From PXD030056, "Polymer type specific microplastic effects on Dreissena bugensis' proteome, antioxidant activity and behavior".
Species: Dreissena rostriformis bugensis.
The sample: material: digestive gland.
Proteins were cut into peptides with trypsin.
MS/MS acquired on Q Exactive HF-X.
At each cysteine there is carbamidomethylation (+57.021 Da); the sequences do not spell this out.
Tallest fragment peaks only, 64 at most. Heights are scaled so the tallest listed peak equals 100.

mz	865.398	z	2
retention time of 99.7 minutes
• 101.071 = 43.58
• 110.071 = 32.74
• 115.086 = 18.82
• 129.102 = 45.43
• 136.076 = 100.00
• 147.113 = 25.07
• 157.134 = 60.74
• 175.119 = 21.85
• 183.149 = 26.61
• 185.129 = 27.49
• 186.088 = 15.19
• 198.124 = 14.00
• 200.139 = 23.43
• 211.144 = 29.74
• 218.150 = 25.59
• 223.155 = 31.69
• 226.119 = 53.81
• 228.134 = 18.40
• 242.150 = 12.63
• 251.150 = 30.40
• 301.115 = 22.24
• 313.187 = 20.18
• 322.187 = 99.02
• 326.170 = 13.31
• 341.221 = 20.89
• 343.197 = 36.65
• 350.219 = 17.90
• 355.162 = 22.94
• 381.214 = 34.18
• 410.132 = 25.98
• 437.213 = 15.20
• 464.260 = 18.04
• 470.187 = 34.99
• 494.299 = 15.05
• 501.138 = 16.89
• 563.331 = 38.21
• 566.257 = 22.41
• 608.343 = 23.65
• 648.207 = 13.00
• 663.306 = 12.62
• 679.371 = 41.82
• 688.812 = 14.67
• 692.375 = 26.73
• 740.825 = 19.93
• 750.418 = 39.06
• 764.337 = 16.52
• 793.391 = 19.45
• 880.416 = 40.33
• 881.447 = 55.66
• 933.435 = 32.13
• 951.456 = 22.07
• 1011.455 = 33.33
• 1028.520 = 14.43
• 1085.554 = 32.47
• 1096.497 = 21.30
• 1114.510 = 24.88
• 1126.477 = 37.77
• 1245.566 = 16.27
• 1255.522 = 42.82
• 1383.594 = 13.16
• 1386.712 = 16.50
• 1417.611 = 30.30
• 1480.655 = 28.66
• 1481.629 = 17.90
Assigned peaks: immonium Q 101.071 | y1-H2O 129.102 | immonium Y 136.076 | y1 147.113 | a2 157.134 | b2 185.129 | y2-H2O 200.139 | y2 218.150 | internal QGD 301.115 | b3 313.187 | y3 381.214 | y4 494.299 | y5 608.343 | y6 679.371 | y7 750.418 | y14-H2O++ 764.337 | y8 881.447 | y9 1028.520 | y10 1085.554 | y11 1245.566 | y13 1417.611
Leading candidate: ALQGDCGFMAANLYAK
Probability correct: 90%
Modified residues: only the fixed ones
Cleavages seen: 13 of 15
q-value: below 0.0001
From protein: Coatomer subunit beta (DPMN_050297, A0A9D4HM55)
Protein positions: 924-939